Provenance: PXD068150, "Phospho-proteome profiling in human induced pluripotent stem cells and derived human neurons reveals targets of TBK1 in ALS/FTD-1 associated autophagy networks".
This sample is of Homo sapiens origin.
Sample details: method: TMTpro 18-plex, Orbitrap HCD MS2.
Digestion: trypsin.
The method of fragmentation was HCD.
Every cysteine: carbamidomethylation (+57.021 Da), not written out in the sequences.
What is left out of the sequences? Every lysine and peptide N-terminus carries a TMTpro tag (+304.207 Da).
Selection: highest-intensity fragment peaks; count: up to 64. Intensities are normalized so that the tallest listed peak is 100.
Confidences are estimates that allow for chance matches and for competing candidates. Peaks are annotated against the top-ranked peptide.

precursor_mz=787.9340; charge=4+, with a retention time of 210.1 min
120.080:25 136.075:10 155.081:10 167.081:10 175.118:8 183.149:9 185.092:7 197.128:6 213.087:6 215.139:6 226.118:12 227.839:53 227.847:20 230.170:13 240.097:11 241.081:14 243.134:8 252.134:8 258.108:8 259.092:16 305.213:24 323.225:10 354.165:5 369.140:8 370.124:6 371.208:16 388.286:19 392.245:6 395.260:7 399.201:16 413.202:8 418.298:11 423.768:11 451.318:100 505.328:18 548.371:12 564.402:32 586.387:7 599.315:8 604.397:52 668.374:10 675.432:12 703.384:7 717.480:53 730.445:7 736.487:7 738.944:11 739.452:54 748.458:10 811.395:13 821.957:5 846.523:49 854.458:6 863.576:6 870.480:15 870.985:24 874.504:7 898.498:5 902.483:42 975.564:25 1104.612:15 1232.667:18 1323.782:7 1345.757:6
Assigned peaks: y1 (451.318), b4 (717.480), b3 (604.397), b5 (846.523), y14(2+) (902.483), y2 (564.402), F immonium (120.080), b6 (975.564), y14-CH4SO(2+) 13C (870.985), tag ion (305.213), b2 (505.328), b8 (1232.667), PPGF internal (399.201), EE internal (259.092), b7 (1104.612), y14-CH4SO(2+) (870.480), EE-H2O internal (241.081), PQ internal (226.118), y3-NH3 (675.432), b1 (418.298), EQ-H2O internal (240.097), y5(2+) (423.768), PS-H2O internal (167.081), PG internal (155.081), LE internal (243.134), PPG internal (252.134), PGFPSI internal (599.315), PSID internal (413.202), EQ internal (258.108), y4(2+) (395.260), b3-H2O (586.387), PS internal (185.092), y10(2+) (703.384), b9 (1345.757), LE-CO internal (215.139)
Ranking:
1. LSVLEEEQLPPGFPSIDM[+15.9949]GPQLK	99%
Molecular formula: C130[13C]14H232N28[15N]4O43S
Theoretical neutral mass: 3147.7023 Da
Matched intensity: 66%
Cleavages seen: 14 of 22
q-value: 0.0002
Measured neutral mass: 3147.707 Da
Order not fixed by the main ion series: P10-F13, P14-M18, P20-Q21